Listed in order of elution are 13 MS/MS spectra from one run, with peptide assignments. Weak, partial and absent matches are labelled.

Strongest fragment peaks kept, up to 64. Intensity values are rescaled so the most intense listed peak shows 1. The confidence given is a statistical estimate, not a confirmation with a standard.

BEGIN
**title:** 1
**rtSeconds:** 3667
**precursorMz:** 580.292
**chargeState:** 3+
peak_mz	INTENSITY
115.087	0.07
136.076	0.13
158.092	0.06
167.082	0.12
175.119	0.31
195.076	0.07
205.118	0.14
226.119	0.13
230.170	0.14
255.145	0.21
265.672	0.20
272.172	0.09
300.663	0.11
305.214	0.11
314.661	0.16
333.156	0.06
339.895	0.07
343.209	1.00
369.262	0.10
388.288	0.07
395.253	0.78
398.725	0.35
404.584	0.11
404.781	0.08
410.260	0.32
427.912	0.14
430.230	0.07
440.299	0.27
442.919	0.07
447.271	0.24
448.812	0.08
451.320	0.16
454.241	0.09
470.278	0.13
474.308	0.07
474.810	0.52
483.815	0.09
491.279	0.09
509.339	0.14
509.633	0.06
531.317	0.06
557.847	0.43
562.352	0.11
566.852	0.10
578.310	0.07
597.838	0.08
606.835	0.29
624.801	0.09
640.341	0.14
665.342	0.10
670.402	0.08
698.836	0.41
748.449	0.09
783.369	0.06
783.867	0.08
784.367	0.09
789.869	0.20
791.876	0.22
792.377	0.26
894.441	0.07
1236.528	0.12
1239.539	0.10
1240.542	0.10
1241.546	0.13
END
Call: (+304.21)-GESSYDRLS(-18.01)DAPR
Estimated probability: 80%
Also possible: (+304.21)-GESSYDRLSD(-18.01)APR (5%)
Too few site-determining ions to place the modification firmly.
Species: Mus musculus
Ions assigned (top candidate):
mz,ion
136.08,imm(Y)
158.09,y1-NH3
175.12,y1
255.15,y2-NH3
272.17,y2
305.21,whole tag
343.21,y3
398.73,y7++
454.24,int DRLS(-18.01)
491.28,b2
578.31,b3
624.80,y11++
640.34,y6
665.34,b4
698.84,b10++
894.44,y8-NH3

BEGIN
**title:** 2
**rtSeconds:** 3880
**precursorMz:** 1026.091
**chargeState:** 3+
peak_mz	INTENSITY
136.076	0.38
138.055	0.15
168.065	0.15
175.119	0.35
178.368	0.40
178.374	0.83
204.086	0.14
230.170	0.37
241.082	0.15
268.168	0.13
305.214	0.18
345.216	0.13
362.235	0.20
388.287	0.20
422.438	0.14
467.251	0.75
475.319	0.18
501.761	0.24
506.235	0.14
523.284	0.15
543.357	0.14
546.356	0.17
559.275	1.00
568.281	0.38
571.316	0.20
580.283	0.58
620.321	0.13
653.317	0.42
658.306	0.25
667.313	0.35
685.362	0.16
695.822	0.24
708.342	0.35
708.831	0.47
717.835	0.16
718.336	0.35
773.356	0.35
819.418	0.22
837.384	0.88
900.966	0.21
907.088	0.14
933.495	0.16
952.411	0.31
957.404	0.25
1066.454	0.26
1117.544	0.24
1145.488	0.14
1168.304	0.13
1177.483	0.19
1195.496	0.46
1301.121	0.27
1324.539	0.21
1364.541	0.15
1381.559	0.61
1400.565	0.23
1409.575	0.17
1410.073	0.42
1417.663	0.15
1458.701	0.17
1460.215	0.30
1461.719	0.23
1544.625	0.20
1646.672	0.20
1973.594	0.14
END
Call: (+304.21)-RVEEDS(+79.97)DSETYGEENDEQGNFSR
Estimated probability: 95%
Explained intensity: 47% | Species: Mus musculus | Peptide ends: one end was not made by the enzyme
Ions assigned:
mz,ion
136.08,imm(Y)
175.12,y1
305.21,whole tag
345.22,b3++
467.25,b5++
501.76,b6-H3PO4++
506.24,y4-NH3
543.36,b2-NH3
559.28,b7-H3PO4++
580.28,y5
667.31,b9-H3PO4++
708.34,y6
717.84,b10-H3PO4++
837.38,y7
933.50,b5
952.41,y8
1066.45,y9
1117.54,b7-H3PO4
1177.48,y10-H2O
1195.50,y10
1324.54,y11
1364.54,y12-NH3
1381.56,y12
1544.63,y13

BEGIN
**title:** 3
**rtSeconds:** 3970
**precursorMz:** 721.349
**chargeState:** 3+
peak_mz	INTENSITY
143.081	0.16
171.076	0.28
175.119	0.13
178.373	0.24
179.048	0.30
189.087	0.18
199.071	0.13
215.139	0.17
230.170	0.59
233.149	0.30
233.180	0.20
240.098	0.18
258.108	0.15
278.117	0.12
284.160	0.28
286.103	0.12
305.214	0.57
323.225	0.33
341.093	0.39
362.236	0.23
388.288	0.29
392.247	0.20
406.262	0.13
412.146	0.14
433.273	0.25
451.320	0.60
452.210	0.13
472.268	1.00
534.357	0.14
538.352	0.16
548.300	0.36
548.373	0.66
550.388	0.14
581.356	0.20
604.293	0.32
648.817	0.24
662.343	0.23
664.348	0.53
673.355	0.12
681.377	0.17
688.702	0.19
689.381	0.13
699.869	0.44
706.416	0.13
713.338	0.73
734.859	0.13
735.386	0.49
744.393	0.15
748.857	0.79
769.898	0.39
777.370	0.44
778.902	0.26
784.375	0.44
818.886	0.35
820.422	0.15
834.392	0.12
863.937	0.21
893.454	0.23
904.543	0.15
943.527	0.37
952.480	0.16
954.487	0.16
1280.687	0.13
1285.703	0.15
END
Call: (+304.21)-GTSRPGT(+79.97)PSAEAASTSSTL
Estimated probability: 98%
Explained intensity: 41% | Species: Mus musculus | Peptide ends: one end was not made by the enzyme
Ions assigned:
mz,ion
215.14,y2-H2O
233.15,y2
305.21,whole tag
362.24,b1
472.27,b7-H3PO4++
604.29,b9-H2O++
648.82,b10++
664.35,b11-H3PO4++
699.87,b12-H3PO4++
706.42,b4
713.34,b11++
735.39,b13-H3PO4++
748.86,b12++
778.90,b14-H3PO4++
784.38,b13++
818.89,b14-H2O++
943.53,b7-H3PO4

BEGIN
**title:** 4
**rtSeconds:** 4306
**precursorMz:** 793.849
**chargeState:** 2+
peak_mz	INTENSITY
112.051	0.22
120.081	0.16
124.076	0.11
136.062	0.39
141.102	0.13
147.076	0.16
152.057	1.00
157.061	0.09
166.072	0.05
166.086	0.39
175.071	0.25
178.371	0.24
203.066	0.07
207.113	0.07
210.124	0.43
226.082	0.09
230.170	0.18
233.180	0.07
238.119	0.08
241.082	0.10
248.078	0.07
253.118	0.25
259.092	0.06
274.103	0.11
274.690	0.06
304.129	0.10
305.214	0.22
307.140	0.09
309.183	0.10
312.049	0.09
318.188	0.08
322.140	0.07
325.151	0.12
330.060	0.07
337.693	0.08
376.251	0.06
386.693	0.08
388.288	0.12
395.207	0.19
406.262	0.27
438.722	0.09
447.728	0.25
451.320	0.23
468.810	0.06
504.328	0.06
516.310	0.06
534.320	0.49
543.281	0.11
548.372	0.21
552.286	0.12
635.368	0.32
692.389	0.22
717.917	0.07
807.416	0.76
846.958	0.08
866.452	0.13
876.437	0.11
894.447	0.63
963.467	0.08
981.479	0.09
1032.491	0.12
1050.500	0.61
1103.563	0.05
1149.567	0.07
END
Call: (+304.21)-TQTGDSSS(+79.97)VSSF
Estimated probability: 75%
Also possible: (+304.21)-TQTGDSSSVS(+79.97)SF (20%)
Too few site-determining ions to place the modification firmly.
Species: Mus musculus
Ions assigned (top candidate):
mz,ion
120.08,imm(F)
166.09,y1
253.12,y2
274.10,int TGD
305.21,whole tag
322.14,y3-H2O
406.26,b1
516.31,b2-H2O
534.32,b2
635.37,b3
692.39,b4
807.42,b5
866.45,a6
876.44,b6-H2O
894.45,b6
963.47,b7-H2O
981.48,b7
1050.50,b8-H3PO4
1149.57,b9-H3PO4

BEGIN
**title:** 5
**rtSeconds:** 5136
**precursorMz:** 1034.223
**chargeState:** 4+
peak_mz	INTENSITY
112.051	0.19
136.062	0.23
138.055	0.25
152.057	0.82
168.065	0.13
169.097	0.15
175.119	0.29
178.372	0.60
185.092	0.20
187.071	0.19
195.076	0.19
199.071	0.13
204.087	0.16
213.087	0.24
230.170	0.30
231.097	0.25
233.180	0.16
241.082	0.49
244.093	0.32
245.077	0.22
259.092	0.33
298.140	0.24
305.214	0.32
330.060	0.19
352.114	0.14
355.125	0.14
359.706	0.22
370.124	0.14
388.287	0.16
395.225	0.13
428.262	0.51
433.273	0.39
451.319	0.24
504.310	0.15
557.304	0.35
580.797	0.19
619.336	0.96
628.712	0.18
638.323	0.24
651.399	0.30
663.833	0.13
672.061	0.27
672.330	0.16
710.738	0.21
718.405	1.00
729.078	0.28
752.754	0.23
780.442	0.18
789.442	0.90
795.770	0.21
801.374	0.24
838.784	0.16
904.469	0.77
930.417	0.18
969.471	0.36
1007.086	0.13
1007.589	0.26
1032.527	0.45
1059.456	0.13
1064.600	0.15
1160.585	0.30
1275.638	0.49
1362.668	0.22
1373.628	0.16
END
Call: (+304.21)-QADVADQQTTELPAENGETENQSPAS(+79.97)EEEK(+304.21)EA
Estimated probability: 90%
Explained intensity: 36% | Species: Mus musculus | Peptide ends: one end was not made by the enzyme
Ions assigned:
mz,ion
298.14,int PAE
305.21,whole tag
433.27,b1
504.31,b2
619.34,b3
638.32,y9-H3PO4++
651.40,y3
718.41,b4
780.44,y4
789.44,b5
904.47,b6
1032.53,b7
1160.59,b8
1275.64,y9-H3PO4

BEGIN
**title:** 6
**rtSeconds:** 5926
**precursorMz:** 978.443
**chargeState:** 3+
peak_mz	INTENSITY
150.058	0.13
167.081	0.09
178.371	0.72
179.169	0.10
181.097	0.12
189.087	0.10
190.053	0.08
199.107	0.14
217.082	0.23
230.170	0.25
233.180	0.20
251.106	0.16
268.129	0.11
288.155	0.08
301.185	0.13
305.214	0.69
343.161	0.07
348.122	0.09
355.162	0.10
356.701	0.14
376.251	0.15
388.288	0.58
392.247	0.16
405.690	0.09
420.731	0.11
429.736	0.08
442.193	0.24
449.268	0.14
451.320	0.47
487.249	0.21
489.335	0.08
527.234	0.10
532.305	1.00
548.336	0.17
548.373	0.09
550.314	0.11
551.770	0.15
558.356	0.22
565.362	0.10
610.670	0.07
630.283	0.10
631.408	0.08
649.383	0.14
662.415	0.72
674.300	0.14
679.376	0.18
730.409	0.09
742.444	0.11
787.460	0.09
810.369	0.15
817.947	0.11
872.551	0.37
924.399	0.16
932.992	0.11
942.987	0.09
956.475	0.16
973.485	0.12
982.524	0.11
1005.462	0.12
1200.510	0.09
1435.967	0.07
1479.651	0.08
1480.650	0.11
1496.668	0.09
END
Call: (+304.21)-SGT(+79.97)PTQDEMMDK(+304.21)PTSSSVDTM
Estimated probability: 98%
Explained intensity: 35% | Species: Mus musculus | Peptide ends: one end was not made by the enzyme
Ions assigned:
mz,ion
150.06,y1
251.11,y2
305.21,whole tag
348.12,y3-H2O
392.25,b1
442.19,int PTQD
449.27,b2
532.31,b3-H3PO4
630.28,b3
631.41,int K(+304.21)PT
679.38,int MDK(+304.21)
730.41,b5-H3PO4
810.37,b5-H2O
924.40,y9
956.48,b12-H3PO4++
973.49,b7-H3PO4
1005.46,b12++
1200.51,b8
1479.65,b11-H3PO4
1480.65,b11-H3PO4 isotope

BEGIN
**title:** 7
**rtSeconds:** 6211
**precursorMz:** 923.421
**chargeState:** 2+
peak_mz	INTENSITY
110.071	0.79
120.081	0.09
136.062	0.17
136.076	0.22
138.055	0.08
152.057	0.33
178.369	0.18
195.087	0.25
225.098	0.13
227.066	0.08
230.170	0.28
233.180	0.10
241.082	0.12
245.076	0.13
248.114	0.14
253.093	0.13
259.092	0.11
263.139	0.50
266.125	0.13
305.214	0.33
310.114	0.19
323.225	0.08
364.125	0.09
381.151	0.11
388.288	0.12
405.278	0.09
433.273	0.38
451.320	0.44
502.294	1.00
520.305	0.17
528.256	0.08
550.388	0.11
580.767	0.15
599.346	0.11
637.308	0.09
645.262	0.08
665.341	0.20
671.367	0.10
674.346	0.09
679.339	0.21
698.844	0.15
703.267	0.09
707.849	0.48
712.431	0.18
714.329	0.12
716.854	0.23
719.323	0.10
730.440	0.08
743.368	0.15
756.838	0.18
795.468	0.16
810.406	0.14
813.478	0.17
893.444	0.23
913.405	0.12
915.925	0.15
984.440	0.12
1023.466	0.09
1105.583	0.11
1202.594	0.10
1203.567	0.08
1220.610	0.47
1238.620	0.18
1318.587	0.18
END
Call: (+304.21)-QS(+79.97)PLTYEDHGAPF
Estimated probability: 90%
Also possible: (+304.21)-QSPLT(+79.97)YEDHGAPF (5%)
Too few site-determining ions to place the modification firmly.
Explained intensity: 61% | Species: Mus musculus | Peptide ends: one end was not made by the enzyme
Ions assigned (top candidate):
mz,ion
110.07,imm(H)
120.08,imm(F)
136.08,imm(Y)
195.09,int HG
225.10,int DH-CO
227.07,int ED-H2O
245.08,int ED
253.09,int DH
263.14,y2
266.13,int HGA
305.21,whole tag
310.11,int DHG
381.15,int DHGA
405.28,a1
433.27,b1
502.29,b2-H3PO4
528.26,y5
599.35,b3-H3PO4
679.34,b9-H3PO4++
707.85,b10-H3PO4++
712.43,b4-H3PO4
719.32,b9-H2O++
743.37,b11-H3PO4++
756.84,b10++
810.41,b4
813.48,b5-H3PO4
893.44,b5-H2O
1105.58,b7-H3PO4
1203.57,b7
1220.61,b8-H3PO4
1318.59,b8

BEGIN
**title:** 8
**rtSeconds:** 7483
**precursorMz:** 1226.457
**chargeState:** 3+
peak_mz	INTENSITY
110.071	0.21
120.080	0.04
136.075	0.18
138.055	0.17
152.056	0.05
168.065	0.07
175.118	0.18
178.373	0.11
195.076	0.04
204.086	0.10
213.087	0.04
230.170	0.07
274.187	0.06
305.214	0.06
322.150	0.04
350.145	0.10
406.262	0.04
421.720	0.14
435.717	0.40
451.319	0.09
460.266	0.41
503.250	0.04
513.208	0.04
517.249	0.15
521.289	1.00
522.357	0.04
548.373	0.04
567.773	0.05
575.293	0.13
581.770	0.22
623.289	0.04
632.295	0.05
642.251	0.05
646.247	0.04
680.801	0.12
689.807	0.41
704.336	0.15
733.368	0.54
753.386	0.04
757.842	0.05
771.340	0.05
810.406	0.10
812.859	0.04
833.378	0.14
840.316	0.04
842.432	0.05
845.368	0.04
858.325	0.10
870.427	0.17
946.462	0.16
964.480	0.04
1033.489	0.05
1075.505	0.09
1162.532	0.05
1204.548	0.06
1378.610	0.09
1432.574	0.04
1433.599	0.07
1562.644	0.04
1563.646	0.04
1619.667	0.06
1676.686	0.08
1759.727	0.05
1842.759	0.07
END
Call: (+304.21)-TDPDHYETDYT(+79.97)T(+79.97)GGES(+79.97)C(+57.02)EELEEDWVR
Estimated probability: 95%
Explained intensity: 77% | Species: Mus musculus
Ions assigned:
mz,ion
110.07,imm(H)
136.08,imm(Y)
175.12,y1
213.09,int DP
274.19,y2
305.21,whole tag
350.15,int PDH
406.26,b1
435.72,b5++
460.27,y3
513.21,int PDHY
517.25,b6++
521.29,b2
575.29,y4
581.77,b7++
623.29,b8-H2O++
632.30,b8++
642.25,int PDHYE
680.80,b9-H2O++
689.81,b9++
704.34,y5
733.37,b4
771.34,b10++
812.86,b11-H3PO4++
833.38,y6
842.43,a5
870.43,b5
946.46,y7
1033.49,b6
1075.51,y8
1162.53,b7
1204.55,y9
1378.61,b9
1433.60,y11-H3PO4
1562.64,y12-H3PO4
1563.65,y12-H3PO4 isotope
1619.67,y13-H3PO4
1676.69,y14-H3PO4

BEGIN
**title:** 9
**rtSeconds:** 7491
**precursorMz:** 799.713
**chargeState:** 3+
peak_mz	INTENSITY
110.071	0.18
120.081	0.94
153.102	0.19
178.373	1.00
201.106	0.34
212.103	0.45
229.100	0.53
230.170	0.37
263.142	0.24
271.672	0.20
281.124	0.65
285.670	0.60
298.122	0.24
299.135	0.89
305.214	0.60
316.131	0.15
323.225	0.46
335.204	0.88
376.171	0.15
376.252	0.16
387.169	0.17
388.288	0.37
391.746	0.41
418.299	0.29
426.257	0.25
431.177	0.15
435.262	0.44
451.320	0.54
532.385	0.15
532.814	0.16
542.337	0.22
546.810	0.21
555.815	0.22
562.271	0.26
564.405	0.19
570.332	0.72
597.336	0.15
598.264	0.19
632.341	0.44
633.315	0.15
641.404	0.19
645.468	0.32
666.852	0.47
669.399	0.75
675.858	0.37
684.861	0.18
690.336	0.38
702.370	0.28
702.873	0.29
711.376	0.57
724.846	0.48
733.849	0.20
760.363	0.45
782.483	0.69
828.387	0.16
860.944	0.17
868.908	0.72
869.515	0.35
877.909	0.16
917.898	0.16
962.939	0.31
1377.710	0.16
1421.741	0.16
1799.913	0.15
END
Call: (+304.21)-AGHVLSTS(+79.97)AGNSAPNSPMAML
Estimated probability: 75%
Also possible: (+304.21)-AGHVLST(+79.97)SAGNSAPNSPMAML (20%)
Too few site-determining ions to place the modification firmly.
Species: Mus musculus
Ions assigned (top candidate):
mz,ion
110.07,imm(H)
263.14,y2
281.12,int PNS-H2O
285.67,b3++
298.12,int SPM-H2O
299.14,int PNS
305.21,whole tag
316.13,int SPM
335.20,b4++
376.25,b1
387.17,int SPMA
391.75,b5++
426.26,b6-H2O++
431.18,int PMAM
435.26,b6++
542.34,a3
555.82,b9-H3PO4++
562.27,y5
570.33,b3
598.26,int PNSPMA
633.32,b10++
641.40,a4
669.40,b4
684.86,b12-H3PO4++
690.34,b11++
724.85,b12-H2O++
733.85,b12++
760.36,b13-H2O++
782.48,b5
869.52,b6

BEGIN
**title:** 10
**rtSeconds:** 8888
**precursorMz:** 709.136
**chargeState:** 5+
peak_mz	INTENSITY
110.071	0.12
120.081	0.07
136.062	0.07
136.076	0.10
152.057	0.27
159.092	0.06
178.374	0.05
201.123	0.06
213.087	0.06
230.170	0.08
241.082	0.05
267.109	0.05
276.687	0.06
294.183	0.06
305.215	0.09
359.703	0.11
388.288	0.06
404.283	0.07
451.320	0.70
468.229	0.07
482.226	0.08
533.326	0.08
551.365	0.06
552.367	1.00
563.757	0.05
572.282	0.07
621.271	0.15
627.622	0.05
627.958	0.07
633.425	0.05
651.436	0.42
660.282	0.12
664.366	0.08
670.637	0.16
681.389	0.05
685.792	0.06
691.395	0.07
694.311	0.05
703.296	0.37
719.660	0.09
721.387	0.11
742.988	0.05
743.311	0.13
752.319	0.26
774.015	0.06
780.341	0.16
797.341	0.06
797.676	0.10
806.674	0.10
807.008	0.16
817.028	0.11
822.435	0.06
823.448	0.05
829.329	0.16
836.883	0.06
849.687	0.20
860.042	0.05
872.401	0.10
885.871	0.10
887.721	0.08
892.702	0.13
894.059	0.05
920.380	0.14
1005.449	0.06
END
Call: (+304.21)-RGS(+79.97)MFYDEDGDLAHEFYEETIVTK(+304.21) selected as M+1
Estimated probability: 99%
Explained intensity: 68% | Species: Mus musculus
Ions assigned:
mz,ion
110.07,imm(H)
120.08,imm(F)
136.08,imm(Y)
201.12,int VT
267.11,int HE
276.69,y2++
294.18,b3-H3PO4++
305.22,whole tag
359.70,b4-H3PO4++
451.32,y1
482.23,b5++
552.37,y2
563.76,b6++
572.28,b7-H3PO4++
621.27,b7++
633.43,y3-H2O
651.44,y3
660.28,b14+++
685.79,b8++
694.31,b9-H3PO4++
703.30,b15+++
743.31,b9++
752.32,b16+++
780.34,b11-H3PO4++
806.67,b17+++
807.01,b17+++ isotope
829.33,b11++
836.88,b12-H3PO4++
849.69,b18+++
872.40,b13-H3PO4++
885.87,b12++
892.70,b19+++
1005.45,b15-H3PO4++

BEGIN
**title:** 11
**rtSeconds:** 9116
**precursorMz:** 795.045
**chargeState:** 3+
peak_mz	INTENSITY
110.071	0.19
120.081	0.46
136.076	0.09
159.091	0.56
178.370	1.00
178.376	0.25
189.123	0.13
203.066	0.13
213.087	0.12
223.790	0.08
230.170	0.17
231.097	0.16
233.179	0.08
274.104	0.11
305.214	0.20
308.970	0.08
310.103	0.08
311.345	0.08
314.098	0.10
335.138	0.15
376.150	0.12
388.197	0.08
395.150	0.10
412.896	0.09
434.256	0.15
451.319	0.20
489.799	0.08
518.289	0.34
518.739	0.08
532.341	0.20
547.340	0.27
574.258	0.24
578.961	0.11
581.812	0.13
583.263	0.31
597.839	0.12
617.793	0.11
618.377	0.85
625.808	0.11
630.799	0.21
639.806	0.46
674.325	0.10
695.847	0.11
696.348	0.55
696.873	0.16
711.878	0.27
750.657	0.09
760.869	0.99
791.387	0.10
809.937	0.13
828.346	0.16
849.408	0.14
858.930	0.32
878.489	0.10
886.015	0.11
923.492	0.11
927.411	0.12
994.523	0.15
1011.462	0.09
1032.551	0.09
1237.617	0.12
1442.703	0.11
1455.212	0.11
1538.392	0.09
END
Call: (+304.21)-GSS(+79.97)PDVHTLLEITEESDAV
Estimated probability: 85%
Also possible: (+304.21)-GS(+79.97)SPDVHTLLEITEESDAV (15%)
Too few site-determining ions to place the modification firmly.
Explained intensity: 36% | Species: Mus musculus | Peptide ends: one end was not made by the enzyme
Ions assigned (top candidate):
mz,ion
110.07,imm(H)
189.12,y2
274.10,int SDA
305.21,whole tag
518.29,b3-H3PO4
574.26,b8-H2O++
583.26,b8++
630.80,b9-H2O++
639.81,b9++
696.35,b10++
711.88,b11-H3PO4++
760.87,b11++
828.35,b5
858.93,b13-H2O++
927.41,b6

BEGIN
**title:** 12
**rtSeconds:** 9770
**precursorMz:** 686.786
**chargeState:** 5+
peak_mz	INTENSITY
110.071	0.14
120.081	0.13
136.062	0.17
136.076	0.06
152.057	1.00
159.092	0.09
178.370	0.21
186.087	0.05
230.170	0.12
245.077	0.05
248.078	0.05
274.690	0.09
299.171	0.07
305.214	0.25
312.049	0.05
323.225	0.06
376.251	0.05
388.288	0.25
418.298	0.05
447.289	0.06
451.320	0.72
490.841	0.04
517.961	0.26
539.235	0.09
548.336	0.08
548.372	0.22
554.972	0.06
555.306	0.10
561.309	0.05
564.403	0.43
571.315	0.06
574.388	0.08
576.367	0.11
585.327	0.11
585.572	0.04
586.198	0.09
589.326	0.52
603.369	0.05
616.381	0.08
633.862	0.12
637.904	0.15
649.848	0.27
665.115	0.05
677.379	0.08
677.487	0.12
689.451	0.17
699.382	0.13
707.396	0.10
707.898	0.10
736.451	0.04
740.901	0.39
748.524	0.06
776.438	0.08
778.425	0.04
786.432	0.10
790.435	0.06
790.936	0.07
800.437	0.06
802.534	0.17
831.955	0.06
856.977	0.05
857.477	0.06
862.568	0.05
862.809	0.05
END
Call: (+304.21)-SALILHDDEVT(+79.97)VTEDK(+304.21)INALIK(+304.21)
Estimated probability: 95%
Explained intensity: 41% | Species: Mus musculus | Peptide ends: one end was not made by the enzyme
Ions assigned:
mz,ion
110.07,imm(H)
299.17,int INA
305.21,whole tag
451.32,y1
548.37,a3
564.40,y2
576.37,b3
585.33,b8++
649.85,b9++
677.38,int EDK(+304.21)
677.49,y3
689.45,b4
699.38,b10++
740.90,b11-H3PO4++
748.52,y4
778.43,int TEDK(+304.21)
790.44,b12-H3PO4++
790.94,b12-H3PO4++ isotope
802.53,b5
862.57,y5

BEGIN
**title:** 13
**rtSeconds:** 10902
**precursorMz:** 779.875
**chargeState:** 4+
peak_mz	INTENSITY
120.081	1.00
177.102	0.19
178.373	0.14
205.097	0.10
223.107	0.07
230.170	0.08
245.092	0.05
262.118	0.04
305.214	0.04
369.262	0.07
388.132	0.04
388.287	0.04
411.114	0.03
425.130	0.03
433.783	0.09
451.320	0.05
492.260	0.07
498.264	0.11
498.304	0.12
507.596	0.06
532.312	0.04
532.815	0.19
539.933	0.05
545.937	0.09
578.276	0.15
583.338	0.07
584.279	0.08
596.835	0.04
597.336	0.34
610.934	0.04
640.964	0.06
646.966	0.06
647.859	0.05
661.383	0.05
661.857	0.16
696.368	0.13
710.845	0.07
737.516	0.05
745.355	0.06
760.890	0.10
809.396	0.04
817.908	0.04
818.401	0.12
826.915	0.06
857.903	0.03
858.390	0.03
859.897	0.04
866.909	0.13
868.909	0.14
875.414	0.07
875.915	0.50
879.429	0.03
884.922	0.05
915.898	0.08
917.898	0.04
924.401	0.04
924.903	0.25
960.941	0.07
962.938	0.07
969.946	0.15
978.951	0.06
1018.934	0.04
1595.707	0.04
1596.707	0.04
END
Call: not identified

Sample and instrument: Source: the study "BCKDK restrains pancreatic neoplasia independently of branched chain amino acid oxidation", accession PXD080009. Species: Mus musculus. Sample details: material: pancreas tissue; extract: phosphopeptide enrichment (Fe-NTA). Digestion of the proteins employed trypsin. Instrument: Orbitrap Fusion Lumos (fragmentation by HCD).